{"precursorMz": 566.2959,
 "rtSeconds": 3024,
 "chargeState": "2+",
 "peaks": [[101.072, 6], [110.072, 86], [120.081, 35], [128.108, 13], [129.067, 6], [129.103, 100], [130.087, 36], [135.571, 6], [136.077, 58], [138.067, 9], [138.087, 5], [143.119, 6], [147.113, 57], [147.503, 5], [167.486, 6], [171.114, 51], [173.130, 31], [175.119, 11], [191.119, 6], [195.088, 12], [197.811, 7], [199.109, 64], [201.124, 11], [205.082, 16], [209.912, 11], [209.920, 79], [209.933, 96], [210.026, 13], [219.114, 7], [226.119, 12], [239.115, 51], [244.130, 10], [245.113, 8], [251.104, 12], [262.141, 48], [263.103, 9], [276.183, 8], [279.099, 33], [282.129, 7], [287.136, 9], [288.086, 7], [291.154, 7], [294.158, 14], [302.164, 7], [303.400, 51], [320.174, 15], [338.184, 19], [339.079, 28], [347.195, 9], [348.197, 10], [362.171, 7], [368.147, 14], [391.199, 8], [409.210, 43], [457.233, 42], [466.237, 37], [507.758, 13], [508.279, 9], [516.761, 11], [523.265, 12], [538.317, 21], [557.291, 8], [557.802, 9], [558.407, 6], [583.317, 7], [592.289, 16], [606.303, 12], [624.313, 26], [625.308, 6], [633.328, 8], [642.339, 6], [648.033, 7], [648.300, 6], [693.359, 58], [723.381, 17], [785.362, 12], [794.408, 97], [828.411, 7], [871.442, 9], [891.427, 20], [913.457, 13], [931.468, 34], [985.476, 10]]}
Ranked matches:
- VTHTGQVFDK: 0.99
PTMs: none
Formula: C50H78N14O16
Theoretical neutral mass: 1130.5720 Da
Bond coverage: 8 of 9
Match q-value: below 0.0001
Protein match: NADH dehydrogenase [ubiquinone] iron-sulfur protein 6, mitochondrial (ND-13A, Q9VMU0)
Location: 39-48
Organism: Drosophila melanogaster
Observed mass: 1130.577 Da
Residues whose order the peaks leave open: G5-Q6
Assignments:
- y1-H2O, 129.103
- y7, 794.408
- H immonium, 110.072
- y6, 693.359
- y1, 147.113
- TH internal, 239.115
- y2, 262.141
- y3, 409.210
- y8-H2O++, 457.233
- y8++, 466.237
- y1-NH3, 130.087
- F immonium, 120.081
- y8, 931.468
- a2, 173.130
- b6, 624.313
- b3, 338.184
- b7, 723.381
- b3-H2O, 320.174
- y9-H2O++, 507.758
- y8-H2O, 913.457
- b6-H2O, 606.303
- y9++, 516.761
- b2, 201.124
- y2-H2O, 244.130
- b9, 985.476
- FD internal, 263.103
- y4, 508.279
- TGQ internal, 287.136
- y2-NH3, 245.113
- y3-H2O, 391.199
- precursor-H2O++, 557.291
- VFD internal, 362.171
- Q immonium, 101.072

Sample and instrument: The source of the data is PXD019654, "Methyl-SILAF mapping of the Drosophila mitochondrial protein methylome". The material is from Drosophila melanogaster. The digestion used trypsin. Tandem mass spectra were obtained by HCD.